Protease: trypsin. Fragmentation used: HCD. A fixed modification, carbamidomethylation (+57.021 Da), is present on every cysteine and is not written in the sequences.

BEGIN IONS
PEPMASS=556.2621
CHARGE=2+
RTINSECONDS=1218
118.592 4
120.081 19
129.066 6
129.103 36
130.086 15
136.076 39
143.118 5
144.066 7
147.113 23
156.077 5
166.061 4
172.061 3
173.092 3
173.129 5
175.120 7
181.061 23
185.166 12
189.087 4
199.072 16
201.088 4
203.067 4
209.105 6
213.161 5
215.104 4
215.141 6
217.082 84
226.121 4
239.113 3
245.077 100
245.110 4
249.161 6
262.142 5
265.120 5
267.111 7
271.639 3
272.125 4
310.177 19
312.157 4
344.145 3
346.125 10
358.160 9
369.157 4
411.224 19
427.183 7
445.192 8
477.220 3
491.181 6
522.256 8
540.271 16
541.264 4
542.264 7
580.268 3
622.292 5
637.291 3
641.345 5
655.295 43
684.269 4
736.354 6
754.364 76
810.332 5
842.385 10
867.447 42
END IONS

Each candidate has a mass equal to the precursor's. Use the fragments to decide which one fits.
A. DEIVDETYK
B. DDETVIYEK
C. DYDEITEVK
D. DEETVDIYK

DEIVDETYK, choice A. Ion matches (b and y): 9 for A, 1 for B, 1 for C and 4 for D.

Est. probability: 0.99
Peak assignments: 129.103 is y1-18, 130.086 is y1-17, 136.076 is immonium Y, 147.113 is y1, 185.166 is internal IV-28, 213.161 is internal IV, 215.104 is internal VD, 217.082 is a2, 245.077 is b2, 265.120 is internal TY, 310.177 is y2, 344.145 is internal VDE, 346.125 is internal DET, 358.160 is b3, 411.224 is y3, 445.192 is internal VDET, 522.256 is y4-18, 540.271 is y4, 637.291 is y5-18, 655.295 is y5, 736.354 is y6-18, 754.364 is y6, 867.447 is y7